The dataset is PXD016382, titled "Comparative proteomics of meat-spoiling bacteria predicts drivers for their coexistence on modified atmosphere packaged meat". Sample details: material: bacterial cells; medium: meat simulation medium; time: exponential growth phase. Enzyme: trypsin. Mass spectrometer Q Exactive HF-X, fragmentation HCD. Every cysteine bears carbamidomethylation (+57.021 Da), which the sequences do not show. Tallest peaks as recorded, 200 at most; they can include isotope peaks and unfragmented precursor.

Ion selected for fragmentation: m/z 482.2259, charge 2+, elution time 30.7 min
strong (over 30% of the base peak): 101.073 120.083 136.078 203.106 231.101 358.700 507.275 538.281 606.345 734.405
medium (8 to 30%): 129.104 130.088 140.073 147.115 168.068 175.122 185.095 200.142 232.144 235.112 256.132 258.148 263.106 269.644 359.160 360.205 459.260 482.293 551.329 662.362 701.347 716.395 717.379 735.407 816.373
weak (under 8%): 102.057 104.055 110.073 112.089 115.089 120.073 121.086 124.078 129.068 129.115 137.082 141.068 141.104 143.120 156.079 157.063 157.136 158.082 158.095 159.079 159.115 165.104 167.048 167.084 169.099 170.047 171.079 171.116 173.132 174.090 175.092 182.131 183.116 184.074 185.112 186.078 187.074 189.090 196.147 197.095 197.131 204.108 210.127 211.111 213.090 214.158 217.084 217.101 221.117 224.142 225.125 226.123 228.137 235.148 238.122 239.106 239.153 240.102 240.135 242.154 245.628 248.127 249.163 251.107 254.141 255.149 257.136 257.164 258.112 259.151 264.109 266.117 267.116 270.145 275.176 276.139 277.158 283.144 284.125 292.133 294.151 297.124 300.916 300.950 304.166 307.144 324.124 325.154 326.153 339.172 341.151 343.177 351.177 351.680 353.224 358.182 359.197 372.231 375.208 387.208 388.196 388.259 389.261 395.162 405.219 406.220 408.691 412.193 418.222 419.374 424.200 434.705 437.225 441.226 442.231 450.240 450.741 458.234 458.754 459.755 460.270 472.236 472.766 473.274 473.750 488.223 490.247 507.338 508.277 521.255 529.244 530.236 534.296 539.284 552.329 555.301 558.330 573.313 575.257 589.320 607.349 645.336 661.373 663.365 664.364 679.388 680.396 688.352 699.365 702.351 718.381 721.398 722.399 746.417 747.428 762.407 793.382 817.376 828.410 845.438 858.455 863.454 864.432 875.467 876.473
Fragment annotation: 175.122 [y1 +R], 304.166 [y2 +E], 441.226 [y3 +H], 538.281 [y4 +P], 269.644 [y4(2+)], 701.347 [y5 +Y], 351.177 [y5(2+)], 816.373 [y6 +D], 408.691 [y6(2+)], 263.106 [b2 +FD], 158.095 [y1-17], 424.200 [y3-17], 521.255 [y4-17], 235.112 [a2], 102.057 [imm. E], 110.073 [imm. H], 112.089 [imm. R-17], 120.083 [imm. F], 129.115 [imm. R], 136.078 [imm. Y], 121.086 [imm. F 13C], 137.082 [imm. Y 13C], 264.109 [b2 13C], 270.145 [y4(2+) 13C], 351.680 [y5(2+) 13C], 442.231 [y3 13C], 539.284 [y4 13C], 702.351 [y5 13C], 817.376 [y6 13C]
Candidate sequences:
1. FDYPHER (very strong)
Elemental formula: C44H58N12O13; Error: +13.1 ppm; Matched intensity: 19%; Cleavages seen: 6 of 6; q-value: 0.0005; Measured neutral mass: 962.437 Da; Residues whose order the peaks leave open: none
Likely interfering peptide: TEQVFQGR [z=2] - 231.101 [b2], 232.144 [y2], 359.160 [b3], 360.205 [y3], 458.234 [b4], 507.275 [y4], 606.345 [y5], 734.405 [y6], 863.454 [y7]